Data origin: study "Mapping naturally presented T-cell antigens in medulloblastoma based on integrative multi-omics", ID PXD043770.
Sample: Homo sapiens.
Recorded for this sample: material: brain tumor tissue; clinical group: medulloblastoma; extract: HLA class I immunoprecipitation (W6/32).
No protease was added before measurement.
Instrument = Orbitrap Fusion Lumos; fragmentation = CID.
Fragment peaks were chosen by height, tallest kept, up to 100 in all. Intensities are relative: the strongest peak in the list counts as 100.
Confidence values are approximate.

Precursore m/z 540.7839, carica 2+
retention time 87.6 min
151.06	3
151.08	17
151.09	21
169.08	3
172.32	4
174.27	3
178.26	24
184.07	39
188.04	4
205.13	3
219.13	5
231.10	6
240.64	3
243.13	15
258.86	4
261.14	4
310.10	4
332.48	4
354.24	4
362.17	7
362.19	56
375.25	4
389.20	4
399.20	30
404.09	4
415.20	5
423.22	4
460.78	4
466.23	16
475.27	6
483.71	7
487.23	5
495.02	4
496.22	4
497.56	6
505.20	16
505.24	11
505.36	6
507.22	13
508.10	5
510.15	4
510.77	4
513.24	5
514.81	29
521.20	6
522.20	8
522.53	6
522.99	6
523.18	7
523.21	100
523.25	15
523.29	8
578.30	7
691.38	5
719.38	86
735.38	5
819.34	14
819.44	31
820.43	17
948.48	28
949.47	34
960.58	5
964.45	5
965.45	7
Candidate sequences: {"PYTPFLTEL": "secure, 99%"}
Chemical formula: C53H77N9O15
Theoretical neutral mass: 1079.5539 Da
Mass error: -0.6 ppm
Share of listed intensity explained: 28%
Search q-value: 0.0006
Precursor neutral mass: 1079.553 Da
Residues the ladder does not order: P1-T3, P4-F5
Fragment ions:
ion	m/z
y2-H2O	243.13
y2	261.14
b3	362.17
y3	362.19
y4	475.27
a6	691.38
b6	719.38
b7	820.43
b8	949.47